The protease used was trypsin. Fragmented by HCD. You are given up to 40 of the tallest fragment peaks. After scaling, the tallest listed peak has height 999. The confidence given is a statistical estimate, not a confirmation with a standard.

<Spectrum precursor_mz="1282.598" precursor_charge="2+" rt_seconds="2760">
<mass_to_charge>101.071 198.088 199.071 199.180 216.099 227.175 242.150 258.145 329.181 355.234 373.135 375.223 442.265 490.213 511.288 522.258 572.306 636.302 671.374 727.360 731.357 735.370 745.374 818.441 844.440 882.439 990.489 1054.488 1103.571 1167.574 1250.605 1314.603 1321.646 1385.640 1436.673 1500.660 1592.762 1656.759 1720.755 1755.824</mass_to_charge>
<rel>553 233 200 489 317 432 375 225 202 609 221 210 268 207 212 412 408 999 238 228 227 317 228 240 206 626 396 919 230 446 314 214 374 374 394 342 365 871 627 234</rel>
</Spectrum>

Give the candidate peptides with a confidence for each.
  ILQSSSEVGYDAM(+15.99)LGDFVNM(+15.99)VEK (confident)

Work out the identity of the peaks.
636.30 [y5]; 1054.49 [y9]; 1656.76 [y15-64]; 1720.76 [y15]; 882.44 [y7]; 355.23 [b3]; 101.07 [immonium Q]; 199.18 [a2]; 1167.57 [y10]; 227.18 [b2]; 522.26 [y4]; 572.31 [y5-64]; 990.49 [y9-64]; 1436.67 [y13-64]; 242.15 [LQ internal]; 1385.64 [y12]; 1321.65 [y12-64]; 1500.66 [y13]; 216.10 [QS internal]; 735.37 [y6]; 1250.61 [y11-64]; 442.27 [b4]; 818.44 [y7-64]; 671.37 [y6-64]; 1755.82 [y16-64]; 198.09 [QS-18 internal]; 1103.57 [y10-64]; 745.37 [b7]; 727.36 [b7-18]; 258.15 [y2-18]; 1314.60 [y11]; 511.29 [b5-18]; 375.22 [y3]; 844.44 [b8]; 329.18 [LQS internal]

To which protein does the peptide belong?
60 kDa heat shock protein, mitochondrial (Hspd1, P63038), residues 494 to 516.